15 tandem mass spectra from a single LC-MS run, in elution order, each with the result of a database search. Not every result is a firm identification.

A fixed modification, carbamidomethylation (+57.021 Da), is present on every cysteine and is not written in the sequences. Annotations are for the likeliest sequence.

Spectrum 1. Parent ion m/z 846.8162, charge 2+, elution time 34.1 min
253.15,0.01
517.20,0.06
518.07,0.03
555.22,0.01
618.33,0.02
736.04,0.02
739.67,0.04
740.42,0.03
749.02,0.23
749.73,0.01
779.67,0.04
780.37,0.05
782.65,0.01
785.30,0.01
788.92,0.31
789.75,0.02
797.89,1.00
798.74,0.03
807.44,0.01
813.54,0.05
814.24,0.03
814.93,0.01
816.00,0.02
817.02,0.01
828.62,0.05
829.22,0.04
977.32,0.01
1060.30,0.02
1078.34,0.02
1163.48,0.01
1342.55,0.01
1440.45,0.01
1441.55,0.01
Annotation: 517.20: y(5), 618.33: y(6), 780.37: b(7), 797.89: precursor-98^2+, 977.32: b(9)-98, 1078.34: b(10)-98, 1342.55: y(13)-98
Ranking:
- HDTSAS[Phospho]TQS[Phospho]TPASSR, 0.30
- HDTS[Phospho]ASTQS[Phospho]TPASSR, 0.25
- HDTSAST[Phospho]QS[Phospho]TPASSR, 0.10
- HDT[Phospho]SASTQS[Phospho]TPASSR, 0.10
Positional isomers that this scan does not fully resolve.

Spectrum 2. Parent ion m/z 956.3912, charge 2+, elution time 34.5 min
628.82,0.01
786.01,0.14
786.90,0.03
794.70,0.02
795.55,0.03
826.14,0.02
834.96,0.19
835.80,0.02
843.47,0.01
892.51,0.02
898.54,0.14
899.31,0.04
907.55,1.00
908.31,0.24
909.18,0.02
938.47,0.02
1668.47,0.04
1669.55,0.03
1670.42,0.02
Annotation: 786.01: b(14)-98^2+, 907.55: precursor-98^2+, 1668.47: b(14), 1669.55: b(14) M+1
Ranking:
- GNS[Phospho]PSDESEERERDPK, 0.35
- GNSPSDES[Phospho]EERERDPK, 0.20
Positional isomers that this scan does not fully resolve.

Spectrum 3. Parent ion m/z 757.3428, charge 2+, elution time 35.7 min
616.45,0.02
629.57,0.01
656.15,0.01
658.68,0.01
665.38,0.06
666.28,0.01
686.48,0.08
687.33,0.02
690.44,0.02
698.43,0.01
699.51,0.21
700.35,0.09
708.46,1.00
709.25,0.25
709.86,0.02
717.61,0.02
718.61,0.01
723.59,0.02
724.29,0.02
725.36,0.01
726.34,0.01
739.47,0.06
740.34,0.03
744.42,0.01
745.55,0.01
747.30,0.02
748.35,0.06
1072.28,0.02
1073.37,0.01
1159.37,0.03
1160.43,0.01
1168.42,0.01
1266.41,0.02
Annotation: 616.45: y(12)-98^2+, 708.46: precursor-98^2+, 748.35: precursor-18^2+, 1072.28: y(9), 1073.37: y(9) M+1, 1159.37: y(10), 1168.42: b(12)-98
Ranking:
- SPAVSPSKTS[Phospho]EDTK, 0.35
- SPAVSPS[Phospho]KTSEDTK, 0.20
- SPAVS[Phospho]PSKTSEDTK, 0.20
- SPAVSPSKT[Phospho]SEDTK, 0.15
Positional isomers that this scan does not fully resolve.

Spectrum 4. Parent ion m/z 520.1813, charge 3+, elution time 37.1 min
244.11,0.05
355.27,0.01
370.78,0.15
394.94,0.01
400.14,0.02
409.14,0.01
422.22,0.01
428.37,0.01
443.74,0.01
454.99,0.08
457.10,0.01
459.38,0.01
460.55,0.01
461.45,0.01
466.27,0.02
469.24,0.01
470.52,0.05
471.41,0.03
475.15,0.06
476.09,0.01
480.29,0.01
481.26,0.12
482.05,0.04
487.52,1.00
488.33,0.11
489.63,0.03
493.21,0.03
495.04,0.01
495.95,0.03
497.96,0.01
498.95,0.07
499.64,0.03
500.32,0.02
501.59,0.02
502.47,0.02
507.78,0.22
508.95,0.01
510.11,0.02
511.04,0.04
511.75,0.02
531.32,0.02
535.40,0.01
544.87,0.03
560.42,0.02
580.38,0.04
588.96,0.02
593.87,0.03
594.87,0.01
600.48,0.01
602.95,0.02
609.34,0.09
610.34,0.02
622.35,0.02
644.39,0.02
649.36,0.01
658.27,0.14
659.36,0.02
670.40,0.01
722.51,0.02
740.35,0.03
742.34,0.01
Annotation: 244.11: y(2), 400.14: b(3), 487.52: precursor-98^3+, 531.32: y(9)-98^2+, 544.87: b(9)-98^2+, 580.38: y(9)^2+, 593.87: b(9)^2+, 609.34: b(10)-98^2+, 658.27: b(10)^2+
Ranking:
- M[Oxidation]HDS[Phospho]HLS[Phospho]SDEPK, 0.65
- M[Oxidation]HDS[Phospho]HLSS[Phospho]DEPK, 0.30
Positional isomers that this scan does not fully resolve.

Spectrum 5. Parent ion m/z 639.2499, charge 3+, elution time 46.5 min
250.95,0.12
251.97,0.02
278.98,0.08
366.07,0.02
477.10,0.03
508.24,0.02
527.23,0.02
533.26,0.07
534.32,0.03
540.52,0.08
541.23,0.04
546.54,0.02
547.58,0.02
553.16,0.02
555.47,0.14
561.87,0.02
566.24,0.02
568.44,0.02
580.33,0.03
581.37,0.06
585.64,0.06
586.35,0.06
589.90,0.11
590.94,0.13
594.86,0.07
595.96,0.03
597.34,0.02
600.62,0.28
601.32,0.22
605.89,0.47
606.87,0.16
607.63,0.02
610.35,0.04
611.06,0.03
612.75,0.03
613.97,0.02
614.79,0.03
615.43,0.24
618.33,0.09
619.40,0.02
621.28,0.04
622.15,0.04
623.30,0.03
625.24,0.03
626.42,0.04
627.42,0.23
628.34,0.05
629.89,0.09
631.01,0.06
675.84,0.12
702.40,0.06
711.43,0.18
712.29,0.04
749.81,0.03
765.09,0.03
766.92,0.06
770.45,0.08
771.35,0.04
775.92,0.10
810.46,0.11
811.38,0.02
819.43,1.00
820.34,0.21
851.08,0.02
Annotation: 278.98: b(2), 366.07: b(3), 533.26: y(8)^2+, 566.24: b(5), 589.90: y(9)^2+, 618.33: y(10)^2+, 675.84: y(11)^2+, 711.43: y(12)^2+, 770.45: y(14)-98^2+, 775.92: y(13)^2+, 810.46: y(14)-18^2+, 819.43: y(14)^2+
Ranking:
- DYSEADGLSERTT[Phospho]PS[Phospho]K, 0.40
- DYSEADGLS[Phospho]ERTT[Phospho]PSK, 0.20
- DYSEADGLSERT[Phospho]T[Phospho]PSK, 0.15
- DYSEADGLS[Phospho]ERTTPS[Phospho]K, 0.15
Positional isomers that this scan does not fully resolve.

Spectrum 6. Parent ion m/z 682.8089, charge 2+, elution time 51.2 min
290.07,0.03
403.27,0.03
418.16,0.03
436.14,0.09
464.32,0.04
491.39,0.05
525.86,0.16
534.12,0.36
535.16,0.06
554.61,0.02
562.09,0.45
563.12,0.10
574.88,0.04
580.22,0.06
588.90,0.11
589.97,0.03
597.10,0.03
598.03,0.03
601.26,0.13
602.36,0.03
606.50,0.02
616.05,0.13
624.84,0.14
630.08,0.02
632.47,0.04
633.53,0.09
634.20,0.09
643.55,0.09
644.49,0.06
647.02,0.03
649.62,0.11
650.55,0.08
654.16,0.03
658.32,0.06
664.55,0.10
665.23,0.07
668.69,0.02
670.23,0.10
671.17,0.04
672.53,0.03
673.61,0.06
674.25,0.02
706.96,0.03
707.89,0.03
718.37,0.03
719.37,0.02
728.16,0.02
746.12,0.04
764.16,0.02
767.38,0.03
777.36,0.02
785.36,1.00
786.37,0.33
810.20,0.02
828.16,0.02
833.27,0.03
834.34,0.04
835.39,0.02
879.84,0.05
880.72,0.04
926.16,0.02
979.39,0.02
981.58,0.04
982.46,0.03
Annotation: 290.07: y(2), 403.27: y(3), 525.86: y(10)-98^2+, 562.09: b(5)-18, 563.12: b(5)-18 M+1, 580.22: b(5), 601.26: y(5), 602.36: y(5) M+1, 634.20: precursor-98^2+, 670.23: y(6)-18, 671.17: y(6)-18 M+1, 764.16: b(7), 767.38: y(7)-18, 785.36: y(7), 786.37: y(7) M+1, 981.58: y(9), 982.46: y(9) M+1
Ranking:
- ESS[Phospho]PVPSPTLDR, 0.95
PTMs: phosphorylation on S3
Theoretical neutral mass: 1363.6021 Da
Mass error: +0.9 ppm

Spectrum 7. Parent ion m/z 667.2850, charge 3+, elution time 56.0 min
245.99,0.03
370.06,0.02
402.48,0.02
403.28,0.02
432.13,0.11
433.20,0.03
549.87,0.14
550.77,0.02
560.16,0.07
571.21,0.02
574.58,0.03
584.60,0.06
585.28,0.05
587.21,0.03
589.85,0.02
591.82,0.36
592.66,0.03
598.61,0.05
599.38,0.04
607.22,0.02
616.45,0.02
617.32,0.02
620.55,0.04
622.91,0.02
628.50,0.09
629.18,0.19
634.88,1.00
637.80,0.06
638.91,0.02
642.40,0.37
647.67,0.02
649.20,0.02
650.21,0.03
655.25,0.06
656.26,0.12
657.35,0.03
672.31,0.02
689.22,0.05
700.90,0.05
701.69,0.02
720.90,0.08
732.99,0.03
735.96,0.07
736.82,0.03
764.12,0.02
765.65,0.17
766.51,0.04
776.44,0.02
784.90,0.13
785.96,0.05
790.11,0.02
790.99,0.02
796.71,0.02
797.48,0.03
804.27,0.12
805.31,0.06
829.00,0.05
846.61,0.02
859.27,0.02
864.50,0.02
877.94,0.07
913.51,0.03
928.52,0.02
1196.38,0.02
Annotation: 245.99: y(2), 432.13: y(4), 433.20: y(4) M+1, 549.87: b(11)-98^2+, 560.16: y(5), 634.88: precursor-98^3+, 642.40: y(17)-18^3+, 656.26: b(12)^2+, 689.22: y(6), 720.90: b(13)^2+, 735.96: b(14)-98^2+, 784.90: b(14)^2+, 804.27: y(7), 805.31: y(7) M+1, 829.00: b(16)-98^2+, 877.94: b(16)^2+, 913.51: b(17)^2+, 1196.38: b(11)
Ranking:
- GSYLTHEAS[Phospho]GLDEQGEAR, 0.85
- GSYLT[Phospho]HEASGLDEQGEAR, 0.10
- GS[Phospho]YLTHEASGLDEQGEAR, 0.05
Positional isomers that this scan does not fully resolve.
PTMs: phosphorylation on S9
Theoretical neutral mass: 1998.8320 Da
Mass error: +0.6 ppm

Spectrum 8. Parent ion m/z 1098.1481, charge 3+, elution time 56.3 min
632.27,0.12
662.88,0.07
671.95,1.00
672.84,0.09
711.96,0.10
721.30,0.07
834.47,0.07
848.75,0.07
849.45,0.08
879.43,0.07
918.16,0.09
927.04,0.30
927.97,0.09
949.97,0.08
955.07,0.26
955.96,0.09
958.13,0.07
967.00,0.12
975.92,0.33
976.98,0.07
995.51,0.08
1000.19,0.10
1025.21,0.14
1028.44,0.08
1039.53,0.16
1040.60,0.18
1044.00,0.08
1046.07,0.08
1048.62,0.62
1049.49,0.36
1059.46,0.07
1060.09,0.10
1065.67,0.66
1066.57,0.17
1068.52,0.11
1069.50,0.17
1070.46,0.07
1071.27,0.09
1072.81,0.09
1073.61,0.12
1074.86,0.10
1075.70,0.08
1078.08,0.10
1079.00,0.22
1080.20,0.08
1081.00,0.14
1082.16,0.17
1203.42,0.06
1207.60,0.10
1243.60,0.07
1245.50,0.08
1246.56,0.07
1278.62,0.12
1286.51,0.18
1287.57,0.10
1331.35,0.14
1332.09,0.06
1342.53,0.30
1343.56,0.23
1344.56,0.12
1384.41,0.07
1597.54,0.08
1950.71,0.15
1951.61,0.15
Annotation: 632.27: b(6), 671.95: y(14)^2+, 721.30: y(7), 848.75: y(18)^2+, 879.43: y(9), 927.04: b(20)-98^2+, 955.07: y(20)^2+, 967.00: b(20)-18^2+, 975.92: b(20)^2+, 1025.21: y(22)-98^2+, 1065.67: precursor-98^3+, 1072.81: b(22)^2+, 1207.60: b(25)^2+, 1245.50: y(13), 1246.56: y(13) M+1, 1286.51: b(27)^2+ or b(14)-98, 1331.35: y(28)^2+, 1342.53: y(14), 1384.41: b(14), 1950.71: b(20), 1951.61: b(20) M+1
Ranking:
- SSTEARPGTSTAGT[Phospho]PDGPEAPPGPDASPDASFGK, 0.30
- SSTEARPGTS[Phospho]TAGTPDGPEAPPGPDASPDASFGK, 0.20
- SSTEARPGT[Phospho]STAGTPDGPEAPPGPDASPDASFGK, 0.10
- SS[Phospho]TEARPGTSTAGTPDGPEAPPGPDASPDASFGK, 0.10
Positional isomers that this scan does not fully resolve.

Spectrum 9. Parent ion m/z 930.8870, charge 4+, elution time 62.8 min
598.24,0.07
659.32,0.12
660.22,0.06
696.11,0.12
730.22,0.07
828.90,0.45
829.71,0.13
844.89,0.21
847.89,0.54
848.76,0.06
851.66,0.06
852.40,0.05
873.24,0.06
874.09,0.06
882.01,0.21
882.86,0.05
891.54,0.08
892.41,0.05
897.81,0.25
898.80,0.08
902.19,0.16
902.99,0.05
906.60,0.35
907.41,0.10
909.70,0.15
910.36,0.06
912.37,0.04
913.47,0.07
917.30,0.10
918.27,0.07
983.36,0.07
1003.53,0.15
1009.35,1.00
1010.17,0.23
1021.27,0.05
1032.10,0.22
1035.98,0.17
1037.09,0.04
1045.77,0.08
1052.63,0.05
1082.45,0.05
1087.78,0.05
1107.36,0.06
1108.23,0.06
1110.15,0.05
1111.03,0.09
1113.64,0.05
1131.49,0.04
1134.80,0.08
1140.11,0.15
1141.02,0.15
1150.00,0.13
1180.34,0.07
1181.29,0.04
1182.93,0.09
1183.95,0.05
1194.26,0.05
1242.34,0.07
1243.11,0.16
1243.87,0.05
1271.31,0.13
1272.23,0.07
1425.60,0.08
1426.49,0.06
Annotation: 598.24: b(6)-98, 659.32: y(6), 660.22: y(6) M+1, 696.11: b(6), 828.90: y(23)^3+, 847.89: y(24)^3+, 906.60: precursor-98^4+, 909.70: y(26)^3+, 1009.35: y(29)^3+, 1045.77: y(19)^2+, 1082.45: b(11)-98, 1110.15: y(20)^2+, 1180.34: b(11), 1181.29: b(11) M+1, 1182.93: b(23)-98^2+, 1194.26: y(22)^2+, 1271.31: y(24)^2+
Ranking:
- NST[Phospho]PSEPDSGQGPPAEEEEGEEEAAKEEAEAQGVR, 0.45
- NS[Phospho]TPSEPDSGQGPPAEEEEGEEEAAKEEAEAQGVR, 0.25
- NSTPS[Phospho]EPDSGQGPPAEEEEGEEEAAKEEAEAQGVR, 0.15
Positional isomers that this scan does not fully resolve.

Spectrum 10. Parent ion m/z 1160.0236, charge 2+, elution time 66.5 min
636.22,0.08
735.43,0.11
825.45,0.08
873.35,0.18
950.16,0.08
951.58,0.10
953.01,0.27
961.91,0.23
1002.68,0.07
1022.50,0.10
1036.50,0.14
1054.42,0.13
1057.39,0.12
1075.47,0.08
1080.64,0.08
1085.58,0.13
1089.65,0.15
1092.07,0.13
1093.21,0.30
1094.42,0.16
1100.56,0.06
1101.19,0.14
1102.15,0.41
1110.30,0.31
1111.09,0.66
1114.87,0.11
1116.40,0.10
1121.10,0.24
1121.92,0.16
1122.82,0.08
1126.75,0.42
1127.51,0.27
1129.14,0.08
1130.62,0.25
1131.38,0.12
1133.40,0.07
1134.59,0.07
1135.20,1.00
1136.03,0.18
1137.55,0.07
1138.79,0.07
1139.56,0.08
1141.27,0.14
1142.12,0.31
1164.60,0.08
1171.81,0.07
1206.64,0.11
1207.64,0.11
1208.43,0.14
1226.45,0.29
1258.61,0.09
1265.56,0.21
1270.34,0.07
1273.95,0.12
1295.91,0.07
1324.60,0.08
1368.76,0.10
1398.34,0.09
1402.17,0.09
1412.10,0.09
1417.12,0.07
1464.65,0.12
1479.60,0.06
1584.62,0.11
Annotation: 636.22: b(7), 735.43: b(8), 873.35: y(9), 961.91: y(20)^2+, 1022.50: b(11), 1054.42: y(10), 1057.39: y(11)-98, 1075.47: b(12)-18, 1111.09: precursor-98^2+, 1137.55: y(11)-18, 1164.60: b(13), 1208.43: y(12)-18, 1226.45: y(12), 1265.56: b(14), 1584.62: y(16)
Ranking:
- [Gln->pyro-Glu]-QADVPAAVTDAAATT[Phospho]PAAEDAATK, 0.85
PTMs: cyclisation to pyroglutamate on the N-terminus and phosphorylation on T15
Theoretical neutral mass: 2318.0315 Da
Mass error: +0.5 ppm

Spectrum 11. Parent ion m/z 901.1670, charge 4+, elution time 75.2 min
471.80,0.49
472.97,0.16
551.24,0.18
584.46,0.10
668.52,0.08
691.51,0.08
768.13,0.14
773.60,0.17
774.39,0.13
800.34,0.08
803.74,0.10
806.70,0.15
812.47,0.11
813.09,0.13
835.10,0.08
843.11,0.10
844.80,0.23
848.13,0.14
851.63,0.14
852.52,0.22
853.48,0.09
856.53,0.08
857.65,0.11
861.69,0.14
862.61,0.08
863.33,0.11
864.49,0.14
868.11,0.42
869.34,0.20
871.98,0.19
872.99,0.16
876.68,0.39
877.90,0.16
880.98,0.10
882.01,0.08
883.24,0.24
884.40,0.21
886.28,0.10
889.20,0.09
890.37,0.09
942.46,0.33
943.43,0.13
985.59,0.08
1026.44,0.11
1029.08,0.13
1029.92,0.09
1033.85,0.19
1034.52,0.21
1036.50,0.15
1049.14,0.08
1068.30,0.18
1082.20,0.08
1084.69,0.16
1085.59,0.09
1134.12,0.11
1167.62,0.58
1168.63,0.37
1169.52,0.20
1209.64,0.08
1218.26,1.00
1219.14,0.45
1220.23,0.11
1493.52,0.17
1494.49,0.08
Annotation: 471.80: y(8)^2+, 551.24: b(6), 668.52: b(14)^2+, 857.65: b(18)-98^2+, 876.68: precursor-98^4+, 942.46: y(8), 943.43: y(8) M+1, 1068.30: b(11), 1134.12: y(20)^2+, 1167.62: b(12), 1168.63: b(12) M+1, 1218.26: y(22)^2+
Ranking:
- GPSPLVTM[Oxidation]TPAVPAVT[Phospho]PVDEESSDGEPDQEAVQR, 0.35
- GPSPLVTM[Oxidation]TPAVPAVTPVDEES[Phospho]SDGEPDQEAVQR, 0.30
- GPSPLVTM[Oxidation]TPAVPAVTPVDEESS[Phospho]DGEPDQEAVQR, 0.25
Positional isomers that this scan does not fully resolve.

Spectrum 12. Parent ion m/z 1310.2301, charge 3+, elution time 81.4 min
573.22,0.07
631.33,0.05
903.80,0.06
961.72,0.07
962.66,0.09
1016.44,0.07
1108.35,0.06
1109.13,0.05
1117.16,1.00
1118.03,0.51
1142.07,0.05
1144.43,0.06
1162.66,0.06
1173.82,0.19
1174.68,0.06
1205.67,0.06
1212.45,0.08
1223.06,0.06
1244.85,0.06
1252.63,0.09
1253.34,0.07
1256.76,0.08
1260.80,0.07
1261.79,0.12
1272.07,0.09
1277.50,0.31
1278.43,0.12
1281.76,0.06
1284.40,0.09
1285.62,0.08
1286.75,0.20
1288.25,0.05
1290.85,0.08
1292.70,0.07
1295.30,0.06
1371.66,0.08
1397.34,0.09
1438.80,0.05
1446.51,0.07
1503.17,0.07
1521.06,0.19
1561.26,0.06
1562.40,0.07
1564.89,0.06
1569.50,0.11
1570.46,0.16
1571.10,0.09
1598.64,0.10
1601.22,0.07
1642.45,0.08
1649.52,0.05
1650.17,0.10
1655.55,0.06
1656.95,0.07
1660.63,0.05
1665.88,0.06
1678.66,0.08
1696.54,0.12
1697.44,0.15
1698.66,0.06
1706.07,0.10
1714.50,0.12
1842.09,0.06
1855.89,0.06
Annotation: 631.33: b(6), 961.72: y(17)^2+, 1016.44: y(9), 1117.16: y(20)^2+, 1142.07: b(21)-98^2+, 1144.43: y(10), 1173.82: y(21)^2+, 1272.07: y(34)^3+, 1277.50: precursor-98^3+, 1284.40: b(23)-18^2+ or b(23)-17^2+, 1371.66: b(13)-98, 1569.50: y(28)^2+, 1570.46: b(28)^2+, 1598.64: b(15)-98, 1650.17: y(29)^2+, 1678.66: b(15)-18, 1696.54: b(15), 1697.44: b(15) M+1, 1714.50: y(30)^2+
Ranking:
- DAESVECPDADS[Phospho]LNIPDVDEEGFSIKPEANQNDTK, 0.85
PTMs: phosphorylation on S12
Theoretical neutral mass: 3927.6517 Da
Mass error: +4.3 ppm

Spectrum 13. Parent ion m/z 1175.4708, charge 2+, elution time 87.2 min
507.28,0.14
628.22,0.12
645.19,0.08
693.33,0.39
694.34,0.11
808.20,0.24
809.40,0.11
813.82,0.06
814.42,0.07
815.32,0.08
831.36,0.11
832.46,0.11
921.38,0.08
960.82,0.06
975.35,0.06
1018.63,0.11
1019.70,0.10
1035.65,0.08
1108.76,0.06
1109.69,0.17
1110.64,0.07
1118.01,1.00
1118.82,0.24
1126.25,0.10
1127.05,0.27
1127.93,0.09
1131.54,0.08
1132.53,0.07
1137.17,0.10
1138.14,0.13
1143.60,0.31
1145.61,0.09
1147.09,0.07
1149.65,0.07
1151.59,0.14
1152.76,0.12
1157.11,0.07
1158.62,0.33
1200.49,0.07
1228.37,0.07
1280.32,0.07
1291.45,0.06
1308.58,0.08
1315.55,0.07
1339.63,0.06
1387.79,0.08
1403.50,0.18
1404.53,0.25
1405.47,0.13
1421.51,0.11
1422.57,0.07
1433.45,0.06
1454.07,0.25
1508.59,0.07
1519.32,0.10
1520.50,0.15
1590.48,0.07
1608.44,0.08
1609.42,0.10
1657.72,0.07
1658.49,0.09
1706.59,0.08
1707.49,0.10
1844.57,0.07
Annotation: 507.28: y(5), 628.22: b(6)-17, 645.19: b(6), 693.33: y(7), 694.34: y(7) M+1, 808.20: y(8), 814.42: b(7)-17, 831.36: b(7), 921.38: y(9), 1018.63: y(18)^2+, 1035.65: y(10), 1200.49: b(10), 1315.55: b(11), 1421.51: y(14)-98, 1422.57: y(14)-98 M+1, 1519.32: y(14), 1657.72: b(14)
Ranking:
- SNISGWWSS[Phospho]DDNLDGEGGAFR, 0.55
- SNISGWWS[Phospho]SDDNLDGEGGAFR, 0.40
Positional isomers that this scan does not fully resolve.

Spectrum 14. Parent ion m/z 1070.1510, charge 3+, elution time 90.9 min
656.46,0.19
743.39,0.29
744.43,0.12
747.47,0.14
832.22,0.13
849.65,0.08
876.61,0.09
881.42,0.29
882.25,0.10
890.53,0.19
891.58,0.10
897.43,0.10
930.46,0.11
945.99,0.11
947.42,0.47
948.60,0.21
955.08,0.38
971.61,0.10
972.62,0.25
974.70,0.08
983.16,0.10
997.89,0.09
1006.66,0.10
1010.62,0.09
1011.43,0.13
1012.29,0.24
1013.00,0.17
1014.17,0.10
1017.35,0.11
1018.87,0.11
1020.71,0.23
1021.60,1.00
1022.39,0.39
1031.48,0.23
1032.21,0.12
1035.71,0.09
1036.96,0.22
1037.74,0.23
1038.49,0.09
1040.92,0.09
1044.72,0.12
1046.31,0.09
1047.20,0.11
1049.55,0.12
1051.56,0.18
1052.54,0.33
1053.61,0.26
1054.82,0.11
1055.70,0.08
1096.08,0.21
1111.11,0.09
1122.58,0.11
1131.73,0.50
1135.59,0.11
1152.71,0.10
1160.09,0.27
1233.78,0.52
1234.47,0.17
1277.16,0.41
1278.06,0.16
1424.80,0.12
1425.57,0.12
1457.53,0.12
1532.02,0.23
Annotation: 656.46: y(6), 743.39: y(7), 744.43: y(7) M+1, 890.53: y(8), 891.58: y(8) M+1, 930.46: b(18)-18^2+ or y(9)-17, 947.42: y(9), 948.60: y(9) M+1, 974.70: b(19)^2+, 1006.66: b(11), 1047.20: b(21)-98^2+, 1096.08: b(21)^2+, 1111.11: b(23)-98^2+, 1131.73: y(11) or b(22)^2+, 1135.59: b(12), 1160.09: b(23)^2+, 1233.78: b(24)^2+, 1277.16: b(25)^2+, 1424.80: b(28)^2+, 1532.02: b(30)^2+
Ranking:
- SAPPAGDEPLAETES[Phospho]ESEAELAGFSPVVDVK, 0.30
- SAPPAGDEPLAET[Phospho]ESESEAELAGFSPVVDVK, 0.25
- SAPPAGDEPLAETESES[Phospho]EAELAGFSPVVDVK, 0.20
- S[Phospho]APPAGDEPLAETESESEAELAGFSPVVDVK, 0.15
Positional isomers that this scan does not fully resolve.

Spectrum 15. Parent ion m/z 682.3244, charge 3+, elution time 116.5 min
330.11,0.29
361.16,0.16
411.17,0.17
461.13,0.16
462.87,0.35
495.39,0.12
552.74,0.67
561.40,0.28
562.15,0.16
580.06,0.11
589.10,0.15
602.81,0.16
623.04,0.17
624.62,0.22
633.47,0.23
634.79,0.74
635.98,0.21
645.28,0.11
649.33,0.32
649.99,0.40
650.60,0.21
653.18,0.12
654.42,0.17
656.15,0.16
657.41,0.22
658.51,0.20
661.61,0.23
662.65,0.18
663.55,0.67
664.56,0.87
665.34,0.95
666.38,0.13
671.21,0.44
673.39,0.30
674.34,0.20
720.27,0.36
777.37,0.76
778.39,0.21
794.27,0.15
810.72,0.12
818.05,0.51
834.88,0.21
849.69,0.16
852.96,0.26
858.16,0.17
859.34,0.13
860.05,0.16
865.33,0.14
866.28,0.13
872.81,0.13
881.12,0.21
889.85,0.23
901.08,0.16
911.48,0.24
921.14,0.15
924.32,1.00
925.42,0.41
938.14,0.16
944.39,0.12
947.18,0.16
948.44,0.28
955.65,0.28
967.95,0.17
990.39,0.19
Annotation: 411.17: y(3) or b(4), 462.87: y(8)^2+, 561.40: b(10)^2+, 623.04: y(5), 634.79: b(11)^2+, 649.99: precursor-98^3+, 663.55: b(12)^2+, 720.27: y(6), 777.37: y(7), 778.39: y(7) M+1, 818.05: b(15)^2+ or y(14)^2+, 924.32: y(8), 925.42: y(8) M+1
Ranking:
- LPSIS[Phospho]DLDSIFGPVLS[Phospho]PK, 0.45
- LPS[Phospho]ISDLDSIFGPVLS[Phospho]PK, 0.35
- LPSISDLDS[Phospho]IFGPVLS[Phospho]PK, 0.05
Positional isomers that this scan does not fully resolve.

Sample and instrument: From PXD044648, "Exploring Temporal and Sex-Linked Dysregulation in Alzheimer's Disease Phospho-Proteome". The sample was sourced from Mus musculus. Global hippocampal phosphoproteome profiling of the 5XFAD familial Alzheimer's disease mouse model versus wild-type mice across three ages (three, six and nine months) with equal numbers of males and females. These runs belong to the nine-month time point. Recorded for this sample: material: hippocampus; time: 9 months of age; extract: TiO2-enriched phosphopeptides. Peptides were generated by digestion with trypsin. Acquired on LTQ Orbitrap Elite with CID. Fragment masses are of low resolution, good to about 0.5 m/z.